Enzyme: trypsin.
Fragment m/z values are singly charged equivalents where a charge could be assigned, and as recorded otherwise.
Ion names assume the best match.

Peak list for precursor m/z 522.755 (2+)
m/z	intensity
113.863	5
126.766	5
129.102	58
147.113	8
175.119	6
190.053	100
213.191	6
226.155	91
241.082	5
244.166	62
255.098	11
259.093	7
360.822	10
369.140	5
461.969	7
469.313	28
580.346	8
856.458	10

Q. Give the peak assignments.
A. 147.113 y1; 244.166 y2; 469.313 y4; 190.053 b1; 129.102 y1-H2O; 226.155 y2-H2O; 580.346 y5-NH3; 255.098 b2-CH4SO; 241.082 internal EE-H2O; 259.093 internal EE

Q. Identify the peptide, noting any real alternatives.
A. [Acetyl]-M[Oxidation]EEQPKPK (confident)

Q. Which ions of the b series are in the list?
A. b1.